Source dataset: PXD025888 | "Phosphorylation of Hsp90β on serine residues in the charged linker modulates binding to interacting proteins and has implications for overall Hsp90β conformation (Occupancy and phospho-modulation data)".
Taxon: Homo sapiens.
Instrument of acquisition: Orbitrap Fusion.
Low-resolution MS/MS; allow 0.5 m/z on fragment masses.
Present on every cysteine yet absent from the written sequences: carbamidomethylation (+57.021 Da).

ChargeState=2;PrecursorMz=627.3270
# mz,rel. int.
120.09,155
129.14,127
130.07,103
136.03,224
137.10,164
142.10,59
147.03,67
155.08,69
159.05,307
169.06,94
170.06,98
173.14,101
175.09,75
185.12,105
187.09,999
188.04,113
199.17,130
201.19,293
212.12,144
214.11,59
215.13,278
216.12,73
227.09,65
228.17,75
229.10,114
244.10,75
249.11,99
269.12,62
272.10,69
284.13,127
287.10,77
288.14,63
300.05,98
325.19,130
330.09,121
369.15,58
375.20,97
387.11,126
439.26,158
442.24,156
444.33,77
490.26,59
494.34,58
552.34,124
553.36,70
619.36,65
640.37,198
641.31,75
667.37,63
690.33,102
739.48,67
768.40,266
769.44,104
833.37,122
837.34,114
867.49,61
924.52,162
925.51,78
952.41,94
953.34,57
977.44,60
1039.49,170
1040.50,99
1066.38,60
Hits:
  DVDGVTDINLGK(+8) 99%
Mass error: +0.3 ppm | Intensity explained: 40% | Bonds covered: 10 of 11 | Order not fixed by the main ion series: D1-V2
Fragment matches:
m/z 155.08: y1
m/z 187.09: a2
m/z 212.12: y2
m/z 215.13: b2
m/z 325.19: y3
m/z 330.09: b3
m/z 369.15: b4-H2O
m/z 387.11: b4
m/z 439.26: y4
m/z 552.34: y5
m/z 667.37: y6
m/z 768.40: y7
m/z 769.44: y7 M+1
m/z 867.49: y8
m/z 924.52: y9
m/z 925.51: y9 M+1
m/z 1039.49: y10
m/z 1040.50: y10 M+1